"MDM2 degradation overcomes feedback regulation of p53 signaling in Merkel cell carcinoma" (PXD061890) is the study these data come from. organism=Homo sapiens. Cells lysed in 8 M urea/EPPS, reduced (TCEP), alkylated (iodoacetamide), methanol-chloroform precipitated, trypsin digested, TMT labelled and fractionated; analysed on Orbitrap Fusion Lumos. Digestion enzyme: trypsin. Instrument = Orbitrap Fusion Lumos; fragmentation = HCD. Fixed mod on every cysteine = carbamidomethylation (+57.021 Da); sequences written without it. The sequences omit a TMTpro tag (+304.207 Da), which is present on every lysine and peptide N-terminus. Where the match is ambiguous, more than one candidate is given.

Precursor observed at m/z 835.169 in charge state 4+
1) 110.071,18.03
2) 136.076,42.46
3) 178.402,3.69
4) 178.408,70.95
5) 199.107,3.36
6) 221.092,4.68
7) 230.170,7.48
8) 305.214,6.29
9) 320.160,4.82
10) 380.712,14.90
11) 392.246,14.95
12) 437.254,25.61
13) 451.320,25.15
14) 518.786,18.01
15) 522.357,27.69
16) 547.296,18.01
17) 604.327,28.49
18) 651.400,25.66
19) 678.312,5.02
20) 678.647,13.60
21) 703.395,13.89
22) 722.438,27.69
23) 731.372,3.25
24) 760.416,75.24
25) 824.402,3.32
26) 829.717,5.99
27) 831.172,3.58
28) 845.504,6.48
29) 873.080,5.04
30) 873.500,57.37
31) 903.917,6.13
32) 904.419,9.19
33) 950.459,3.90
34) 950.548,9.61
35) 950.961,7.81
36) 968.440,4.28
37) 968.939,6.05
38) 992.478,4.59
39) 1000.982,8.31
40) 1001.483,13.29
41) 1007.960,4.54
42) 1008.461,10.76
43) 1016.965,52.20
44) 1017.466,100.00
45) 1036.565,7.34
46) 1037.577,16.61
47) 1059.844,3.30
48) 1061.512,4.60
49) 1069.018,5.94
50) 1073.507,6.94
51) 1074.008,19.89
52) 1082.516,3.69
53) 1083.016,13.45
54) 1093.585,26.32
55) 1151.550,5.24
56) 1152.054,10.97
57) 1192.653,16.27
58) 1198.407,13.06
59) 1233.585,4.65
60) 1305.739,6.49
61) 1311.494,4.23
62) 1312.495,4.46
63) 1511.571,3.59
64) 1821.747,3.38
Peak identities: 451.320 = y1 | 522.357 = y2 | 651.400 = y3 | 722.438 = y4 | 950.548 = y6 | 1037.577 = y7 | 903.917 = y13++ | 968.440 = y14++ | 1016.965 = y15++ | 678.312 = y15+++ | 1073.507 = y16++ | 1151.550 = y18++ | 950.459 = y23+++ | 392.246 = b1 | 604.327 = b3 | 703.395 = b4 | 760.416 = b5 | 873.500 = b6 | 1036.565 = b7 | 1093.585 = b8 | 1192.653 = b9 | 1305.739 = b10 | 1007.960 = y15-H2O++ | 1008.461 = y15-NH3++ | 845.504 = a6 | 221.092 = int. YG | 320.160 = int. YGV | 110.071 = immonium H | 136.076 = immonium Y | 305.214 = tag ion | 904.419 = y13++ iso1 | 968.939 = y14++ iso1 | 1017.466 = y15++ iso1 | 1152.054 = y18++ iso1
First choice: SPDVGLYGVIPECGETYHSDLAEAK + a sodium ion in place of a proton (+21.982 Da) (site open), probability 0.90
Species: Homo sapiens
Observed mass: 3336.647 Da